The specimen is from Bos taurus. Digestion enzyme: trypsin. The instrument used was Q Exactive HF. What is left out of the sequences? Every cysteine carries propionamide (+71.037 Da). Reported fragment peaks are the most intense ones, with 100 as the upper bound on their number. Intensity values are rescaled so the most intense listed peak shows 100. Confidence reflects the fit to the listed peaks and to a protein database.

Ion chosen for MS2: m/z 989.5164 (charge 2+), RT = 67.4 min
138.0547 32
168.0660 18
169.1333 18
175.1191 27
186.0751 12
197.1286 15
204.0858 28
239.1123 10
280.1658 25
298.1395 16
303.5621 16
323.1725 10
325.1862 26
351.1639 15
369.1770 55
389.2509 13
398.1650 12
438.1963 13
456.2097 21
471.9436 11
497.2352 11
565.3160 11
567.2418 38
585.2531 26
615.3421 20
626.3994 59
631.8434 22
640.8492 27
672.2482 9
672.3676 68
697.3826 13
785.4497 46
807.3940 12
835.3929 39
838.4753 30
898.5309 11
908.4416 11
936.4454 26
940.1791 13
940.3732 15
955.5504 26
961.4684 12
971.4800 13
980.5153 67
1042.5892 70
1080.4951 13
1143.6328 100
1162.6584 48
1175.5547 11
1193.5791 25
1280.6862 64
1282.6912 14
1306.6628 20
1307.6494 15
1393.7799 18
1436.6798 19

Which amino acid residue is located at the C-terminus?
Arginine, R.

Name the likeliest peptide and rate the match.
(pyro)-QVSASELHTSGILGPETLR, probability 99%

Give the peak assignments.
* 175.1191 = y1
* 239.1123 = int(HT)
* 298.1395 = b3
* 351.1639 = b4-H2O
* 369.1770 = b4
* 389.2509 = y3
* 438.1963 = b5-H2O
* 456.2097 = b5
* 567.2418 = b6-H2O
* 585.2531 = b6
* 615.3421 = y5
* 631.8434 = y12-H2O++
* 640.8492 = y12++
* 672.3676 = y6
* 785.4497 = y7
* 807.3940 = a8
* 835.3929 = b8
* 898.5309 = y8
* 908.4416 = a9
* 936.4454 = b9
* 955.5504 = y9
* 980.5153 = parent-H2O++
* 1042.5892 = y10
* 1080.4951 = b11
* 1143.6328 = y11
* 1193.5791 = b12
* 1280.6862 = y12
* 1306.6628 = b13
* 1393.7799 = y13